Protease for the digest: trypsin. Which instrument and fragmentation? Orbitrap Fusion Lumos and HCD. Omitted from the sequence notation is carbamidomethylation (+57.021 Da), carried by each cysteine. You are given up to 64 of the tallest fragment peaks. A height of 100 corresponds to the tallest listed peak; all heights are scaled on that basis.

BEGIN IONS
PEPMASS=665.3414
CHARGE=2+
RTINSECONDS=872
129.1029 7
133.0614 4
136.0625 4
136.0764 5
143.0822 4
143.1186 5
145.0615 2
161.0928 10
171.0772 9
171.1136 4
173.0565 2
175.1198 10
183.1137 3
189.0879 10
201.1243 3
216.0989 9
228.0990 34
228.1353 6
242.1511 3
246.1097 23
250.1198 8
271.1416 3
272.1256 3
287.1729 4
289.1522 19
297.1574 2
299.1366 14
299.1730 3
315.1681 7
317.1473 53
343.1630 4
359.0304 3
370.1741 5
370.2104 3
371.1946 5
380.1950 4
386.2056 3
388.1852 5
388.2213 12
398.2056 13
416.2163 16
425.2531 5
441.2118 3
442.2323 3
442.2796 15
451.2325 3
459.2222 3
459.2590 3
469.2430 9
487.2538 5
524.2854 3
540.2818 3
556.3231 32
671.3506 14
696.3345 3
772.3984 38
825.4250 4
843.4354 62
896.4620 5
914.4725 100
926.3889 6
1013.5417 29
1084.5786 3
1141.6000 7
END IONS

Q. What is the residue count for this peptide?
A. Its length is 14 residues.

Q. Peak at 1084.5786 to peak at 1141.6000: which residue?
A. A gap of 57.0214 fits glycine (G), residue mass 57.0215.

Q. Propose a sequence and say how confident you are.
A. TSGAVAATDNPGIR
Reliability: 99%

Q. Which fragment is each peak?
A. 143.0822 [int(AA)], 143.1186 [int(AV-CO)], 145.0615 [int(SG)], 161.0928 [a2], 171.0772 [b2-H2O], 171.1136 [int(AV)], 175.1198 [y1], 189.0879 [b2], 216.0989 [int(SGA)], 228.0990 [b3-H2O], 228.1353 [int(GAV)], 242.1511 [int(AVA)], 246.1097 [b3], 289.1522 [a4], 299.1366 [b4-H2O], 299.1730 [int(GAVA)], 315.1681 [int(SGAV)], 317.1473 [b4], 388.2213 [a5], 398.2056 [b5-H2O], 416.2163 [b5], 425.2531 [y4-NH3], 442.2796 [y4], 459.2590 [a6], 469.2430 [b6-H2O], 487.2538 [b6], 540.2818 [b7-H2O], 556.3231 [y5], 671.3506 [y6], 772.3984 [y7], 825.4250 [y8-H2O], 843.4354 [y8], 896.4620 [y9-H2O], 914.4725 [y9], 1013.5417 [y10], 1084.5786 [y11], 1141.6000 [y12]

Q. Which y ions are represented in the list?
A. y1, y4, y5, y6, y7, y8, y9, y10, y11 and y12.

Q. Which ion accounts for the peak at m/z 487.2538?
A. The ion observed at m/z 487.2538 is b6. It represents the first 6 residues (TSGAVA), charge 1+.

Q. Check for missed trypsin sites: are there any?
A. No site was missed.